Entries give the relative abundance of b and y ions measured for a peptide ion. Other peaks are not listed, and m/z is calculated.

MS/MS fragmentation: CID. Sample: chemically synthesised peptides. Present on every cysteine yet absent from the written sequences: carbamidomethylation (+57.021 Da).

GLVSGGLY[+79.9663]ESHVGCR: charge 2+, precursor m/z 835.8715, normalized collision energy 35
[270.181, 0.01] b3
[335.150, 0.06] y2
[357.213, 0.05] b4
[392.171, 0.30] y3
[414.235, 0.05] b5
[471.256, 0.06] b6
[491.239, 0.22] y4
[544.205, 0.05] y8^2
[584.340, 0.08] b7
[590.755, 0.06] b11^2
[628.298, 0.22] y5
[629.258, 0.21] y10^2
[640.290, 0.05] b12^2
[657.768, 0.35] y11^2
[701.284, 1.00] y12^2
[715.330, 0.30] y6
[748.816, 0.08] b14^2
[750.819, 0.47] y13^2
[807.361, 0.24] y14^2
[827.370, 0.60] b8
[844.373, 0.26] y7
[956.412, 0.06] b9
[1043.444, 0.05] b10
[1087.403, 0.49] y8
[1180.503, 0.20] b11
[1200.487, 0.10] y9
[1257.508, 0.18] y10
[1279.572, 0.40] b12
[1314.530, 0.18] y11
[1336.593, 0.05] b13
[1401.562, 0.14] y12
[1496.624, 0.07] b14
[1500.630, 0.01] y13

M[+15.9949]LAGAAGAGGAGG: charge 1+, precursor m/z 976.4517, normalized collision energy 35
[389.178, 0.02] y6
[446.199, 0.08] y7
[460.222, 0.03] b5
[517.237, 0.31] y8
[531.260, 0.05] b6
[588.281, 0.21] b7
[645.295, 0.04] y10
[659.318, 0.25] b8
[716.340, 0.26] b9
[773.361, 0.25] b10
[844.398, 1.00] b11
[901.420, 0.59] b12

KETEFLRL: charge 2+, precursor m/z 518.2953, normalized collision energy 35
[258.145, 0.09] b2
[288.203, 0.07] y2
[359.193, 0.05] b3
[401.287, 0.10] y3
[452.748, 0.38] b7^2
[488.235, 0.08] b4
[548.355, 0.28] y4
[635.304, 0.02] b5
[677.398, 0.18] y5
[748.388, 0.04] b6
[778.446, 1.00] y6
[904.489, 0.02] b7
[907.488, 0.87] y7

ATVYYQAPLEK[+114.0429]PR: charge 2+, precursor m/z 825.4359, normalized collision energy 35
[272.160, 0.06] b3
[435.224, 0.03] b4
[514.310, 0.15] y3
[526.796, 0.01] y8^2
[598.287, 0.06] b5
[608.328, 0.05] y9^2
[643.352, 0.06] y4
[689.854, 0.16] b11^2
[726.346, 0.07] b6
[738.380, 0.03] b12^2
[739.394, 0.08] y11^2
[756.436, 0.02] y5
[789.917, 0.01] y12^2
[797.383, 0.20] b7
[853.489, 1.00] y6
[924.526, 0.51] y7
[1007.520, 0.02] b9
[1052.585, 0.25] y8
[1136.562, 0.04] b10
[1215.648, 0.14] y9
[1378.700, 0.10] b11

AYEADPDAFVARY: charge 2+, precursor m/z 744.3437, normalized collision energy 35
[235.108, 0.13] b2
[338.182, 0.02] y2
[364.150, 0.19] b3
[409.219, 0.06] y3
[435.187, 0.20] b4
[508.288, 0.07] y4
[527.254, 0.07] y9^2
[550.214, 0.17] b5
[562.772, 0.22] y10^2
[627.293, 0.24] y11^2
[647.267, 0.07] b6
[653.807, 0.06] b12^2
[655.356, 0.19] y5
[708.825, 0.09] y12^2
[726.393, 0.43] y6
[833.331, 0.04] b8
[841.420, 0.11] y7
[938.473, 0.41] y8
[980.400, 0.07] b9
[1053.500, 1.00] y9
[1079.468, 0.06] b10
[1124.537, 0.41] y10
[1253.580, 0.13] y11

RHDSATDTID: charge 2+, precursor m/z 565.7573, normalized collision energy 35
[247.129, 0.06] y2
[284.135, 0.01] b5^2
[294.167, 0.02] b2
[348.177, 0.04] y3
[392.173, 0.07] b7^2
[409.194, 0.06] b3
[442.696, 1.00] b8^2
[463.203, 0.09] y4
[487.707, 0.13] y9^2
[496.226, 0.07] b4
[499.239, 0.94] b9^2
[635.288, 0.02] y6
[668.311, 0.09] b6
[722.320, 0.04] y7
[783.338, 0.16] b7
[837.347, 0.02] y8
[884.386, 0.33] b8
[997.470, 0.02] b9

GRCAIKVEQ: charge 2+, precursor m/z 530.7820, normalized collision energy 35
[214.130, 0.06] b2
[223.102, 0.17] b4^2
[276.119, 0.13] y2
[343.692, 0.06] b6^2
[374.160, 0.05] b3
[375.187, 0.12] y3
[393.226, 0.39] b7^2
[424.221, 0.01] y7^2
[445.198, 0.18] b4
[457.747, 0.98] b8^2
[502.271, 0.02] y8^2
[503.282, 0.38] y4
[558.282, 0.97] b5
[616.366, 0.06] y5
[686.377, 0.94] b6
[687.404, 0.29] y6
[785.445, 1.00] b7
[847.434, 0.10] y7
[914.488, 0.52] b8

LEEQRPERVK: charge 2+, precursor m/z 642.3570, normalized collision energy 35
[243.134, 0.13] b2
[392.743, 0.40] y6^2
[402.282, 0.13] y3
[456.772, 1.00] y7^2
[500.235, 0.20] b4
[519.770, 0.40] b8^2
[521.294, 0.67] y8^2
[569.304, 0.20] b9^2
[628.378, 0.53] y5
[656.336, 0.27] b5
[882.432, 0.33] b7

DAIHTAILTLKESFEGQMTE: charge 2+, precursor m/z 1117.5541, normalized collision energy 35
[380.149, 0.06] y3
[437.214, 0.18] b4
[508.207, 0.04] y4
[525.303, 0.02] b10^2
[538.262, 0.18] b5
[565.229, 0.12] y5
[589.351, 0.06] b11^2
[593.258, 0.08] y10^2
[609.299, 0.31] b6
[649.800, 0.04] y11^2
[653.872, 0.06] b12^2
[694.271, 0.22] y6
[697.388, 0.06] b13^2
[700.324, 0.08] y12^2
[722.383, 0.73] b7
[756.866, 0.04] y13^2
[770.922, 0.08] b14^2
[813.408, 0.08] y14^2
[835.467, 0.78] b8
[841.340, 0.29] y7
[848.927, 0.08] y15^2
[863.954, 0.14] b16^2
[899.451, 0.12] y16^2
[927.983, 0.24] b17^2
[928.372, 1.00] y8
[936.515, 0.45] b9
[967.980, 0.14] y17^2
[993.504, 0.61] b18^2
[1024.522, 0.18] y18^2
[1044.027, 0.14] b19^2
[1049.599, 0.39] b10
[1057.414, 0.25] y9
[1177.694, 0.14] b11
[1185.509, 0.49] y10
[1298.593, 0.29] y11
[1306.737, 0.41] b12
[1393.769, 0.22] b13
[1399.641, 0.41] y12
[1512.725, 0.35] y13
[1540.837, 0.10] b14
[1625.809, 0.14] y14
[1669.880, 0.16] b15
[1696.846, 0.08] y15
[1726.901, 0.08] b16
[1797.894, 0.06] y16
[1854.960, 0.04] b17

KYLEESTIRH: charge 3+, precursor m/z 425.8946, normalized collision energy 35
[307.174, 0.50] y5^2
[371.696, 0.25] y6^2
[405.250, 0.50] b3
[426.211, 0.50] b7^2
[492.759, 0.50] y8^2
[526.310, 0.25] y4
[560.803, 0.75] b9^2
[574.291, 1.00] y9^2

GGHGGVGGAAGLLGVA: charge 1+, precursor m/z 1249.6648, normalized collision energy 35
[465.220, 0.02] b6
[522.242, 0.01] b7
[579.263, 0.02] b8
[650.300, 0.06] b9
[721.338, 0.09] b10
[778.359, 0.04] b11
[785.452, 0.02] y10
[891.443, 0.27] b12
[941.541, 0.01] y12
[998.563, 0.05] y13
[1004.527, 0.50] b13
[1061.549, 0.17] b14
[1135.622, 0.28] y14
[1160.617, 1.00] b15

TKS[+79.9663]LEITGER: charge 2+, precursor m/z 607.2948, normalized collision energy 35
[175.119, 0.05] y1
[230.150, 0.48] b2
[288.161, 0.05] y5^2
[304.162, 0.06] y2
[352.682, 0.02] y6^2
[361.183, 0.19] y3
[376.683, 0.03] b6^2
[397.148, 0.12] b3
[427.207, 0.06] b7^2
[462.231, 0.49] y4
[492.724, 0.20] y8^2
[510.232, 0.04] b4
[520.239, 0.07] b9^2
[556.771, 0.11] y9^2
[575.315, 1.00] y5
[639.275, 0.15] b5
[704.357, 0.40] y6
[752.359, 0.12] b6
[817.441, 0.57] y7
[853.407, 0.07] b7
[910.428, 0.06] b8
[984.440, 0.56] y8
[1039.471, 0.06] b9

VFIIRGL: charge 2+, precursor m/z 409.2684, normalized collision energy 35
[189.123, 0.06] y2
[247.144, 0.48] b2
[286.200, 0.03] y5^2
[315.210, 0.03] b5^2
[345.224, 0.05] y3
[360.228, 0.13] b3
[458.309, 0.25] y4
[473.312, 0.02] b4
[571.393, 1.00] y5
[629.413, 0.02] b5
[718.461, 0.05] y6

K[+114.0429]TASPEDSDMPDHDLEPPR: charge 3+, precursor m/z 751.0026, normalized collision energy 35
[272.172, 0.02] y2
[300.161, 0.04] b5^2
[344.193, 0.12] b2
[369.224, 0.61] y3
[415.230, 0.11] b3
[422.196, 0.02] b7^2
[432.222, 0.15] y7^2
[465.712, 0.03] b8^2
[489.736, 0.05] y8^2
[498.267, 0.07] y4
[502.262, 0.22] b4
[523.225, 0.03] b9^2
[538.262, 0.36] y9^2
[588.745, 0.04] b10^2
[599.315, 0.03] b5
[603.782, 1.00] y10^2
[611.351, 0.21] y5
[637.272, 0.06] b11^2
[661.296, 0.04] y11^2
[694.785, 0.03] b12^2
[704.812, 0.49] y12^2
[726.378, 0.25] y6
[728.357, 0.11] b6
[762.325, 0.13] y13^2
[763.315, 0.03] b13^2
[820.828, 0.05] b14^2
[826.846, 0.07] y14^2
[843.384, 0.13] b7
[863.437, 0.10] y7
[875.373, 0.80] y15^2
[877.370, 0.10] b15^2
[918.889, 0.81] y16^2
[930.416, 0.03] b8
[941.892, 0.61] b16^2
[954.407, 0.84] y17^2
[978.464, 0.05] y8
[990.418, 0.01] b17^2
[1004.931, 0.29] y18^2
[1038.944, 0.03] b18^2
[1045.443, 0.32] b9
[1075.517, 0.29] y9
[1176.484, 0.10] b10
[1206.557, 0.07] y10
[1321.584, 0.02] y11
[1388.563, 0.03] b12
[1408.616, 0.03] y12